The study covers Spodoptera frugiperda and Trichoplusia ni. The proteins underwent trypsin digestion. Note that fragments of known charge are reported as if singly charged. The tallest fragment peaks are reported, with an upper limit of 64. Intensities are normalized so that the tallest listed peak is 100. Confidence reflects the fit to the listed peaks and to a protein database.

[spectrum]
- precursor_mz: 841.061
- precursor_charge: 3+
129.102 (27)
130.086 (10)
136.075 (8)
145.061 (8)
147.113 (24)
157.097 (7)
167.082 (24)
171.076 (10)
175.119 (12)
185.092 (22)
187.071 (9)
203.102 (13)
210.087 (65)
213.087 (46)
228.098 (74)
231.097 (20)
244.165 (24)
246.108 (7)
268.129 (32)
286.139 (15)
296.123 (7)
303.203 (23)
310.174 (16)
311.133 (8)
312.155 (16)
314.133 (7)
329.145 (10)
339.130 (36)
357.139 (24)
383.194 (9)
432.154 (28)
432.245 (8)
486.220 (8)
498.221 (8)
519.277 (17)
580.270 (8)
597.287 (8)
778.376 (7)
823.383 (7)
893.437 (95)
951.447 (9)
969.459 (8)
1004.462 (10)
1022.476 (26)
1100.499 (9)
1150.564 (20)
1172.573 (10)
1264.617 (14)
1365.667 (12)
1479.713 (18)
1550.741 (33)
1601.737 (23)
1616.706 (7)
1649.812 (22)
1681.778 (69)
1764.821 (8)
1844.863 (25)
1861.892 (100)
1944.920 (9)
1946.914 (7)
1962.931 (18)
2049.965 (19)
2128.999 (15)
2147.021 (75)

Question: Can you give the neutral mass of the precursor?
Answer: 2520.161 Da, the result of (m/z minus 1.00728) times 3.

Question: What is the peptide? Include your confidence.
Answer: GSTEPSTPDVANTNKEPNYSEGVK
Est. probability: 99%
Other contenders: none

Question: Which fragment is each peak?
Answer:
  1861.89 y17
  893.44 y8
  2147.02 y20
  228.10 b3-H2O
  213.09 internal PD
  1550.74 y14
  268.13 internal PST-H2O
  129.10 y1-H2O
  1022.48 y9
  1844.86 y17-NH3
  147.11 y1
  357.14 b4-H2O
  167.08 internal PS-H2O
  303.20 y3
  185.09 internal PS
  1649.81 y15
  231.10 internal TE
  1150.56 y10
  2049.97 y19
  1479.71 y13
  1962.93 y18
  519.28 y5
  312.16 internal PDV
  286.14 internal PST
  2129.00 y20-H2O
  1264.62 y11
  203.10 internal TE-CO
  1365.67 y12
  130.09 y1-NH3
  1004.46 y9-H2O
  1944.92 y18-H2O
  187.07 internal EG
  383.19 internal PSTP
  136.08 imm(Y)
  597.29 internal PSTPDV
  432.25 y4
  498.22 internal PSTPD
  145.06 b2
  157.10 internal GV
  246.11 b3
  314.13 internal EPS
  296.12 internal EPS-H2O
  778.38 y7-H2O

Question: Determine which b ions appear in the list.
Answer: b2 and b3.

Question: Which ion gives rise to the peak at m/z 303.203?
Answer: The peak at m/z 303.203 belongs to y3, i.e. the last 3 residues (GVK), charge 1+.

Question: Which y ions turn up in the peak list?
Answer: y1, y3, y4, y5, y8, y9, y10, y11, y12, y13, y14, y15, y17, y18, y19 and y20.

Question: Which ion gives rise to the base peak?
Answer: For m/z 1861.892, the assignment is y17: the last 17 residues (PDVANTNKEPNYSEGVK), charge 1+.